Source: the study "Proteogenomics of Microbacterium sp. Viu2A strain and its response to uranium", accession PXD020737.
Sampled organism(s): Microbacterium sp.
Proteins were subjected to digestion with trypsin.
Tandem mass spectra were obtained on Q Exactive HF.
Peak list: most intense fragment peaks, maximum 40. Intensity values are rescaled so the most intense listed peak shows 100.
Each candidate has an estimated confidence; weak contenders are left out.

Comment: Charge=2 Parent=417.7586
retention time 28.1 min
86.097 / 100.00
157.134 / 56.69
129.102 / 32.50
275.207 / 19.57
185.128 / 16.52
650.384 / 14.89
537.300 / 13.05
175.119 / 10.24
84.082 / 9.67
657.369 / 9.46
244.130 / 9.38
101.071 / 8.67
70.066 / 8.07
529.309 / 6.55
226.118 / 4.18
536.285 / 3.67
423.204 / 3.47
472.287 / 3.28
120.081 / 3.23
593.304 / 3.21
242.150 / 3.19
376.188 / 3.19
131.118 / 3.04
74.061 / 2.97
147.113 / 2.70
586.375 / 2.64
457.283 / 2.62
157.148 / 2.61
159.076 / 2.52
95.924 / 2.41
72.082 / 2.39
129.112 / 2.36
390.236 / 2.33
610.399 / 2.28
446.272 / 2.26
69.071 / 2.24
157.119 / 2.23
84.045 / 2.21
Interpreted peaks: 147.11 = y1; 275.21 = y2; 390.24 = y3; 537.30 = y4; 650.38 = y5; 185.13 = b2; 129.10 = y1-H2O; 157.13 = a2; 244.13 = internal DK; 376.19 = internal IFD; 84.08 = immonium K-NH3; 86.10 = immonium L/I; 120.08 = immonium F
Interpretation: AIIFDKK
Posterior probability: 99%
Modifications: none
Molecular formula: C40H67N9O10
Monoisotopic mass: 833.5011 Da
Precursor error: +1.9 ppm
Matched intensity: 74%
Cleavages seen: 5 of 6
Neutral mass: 833.503 Da
Residues whose order the peaks leave open: A1-I2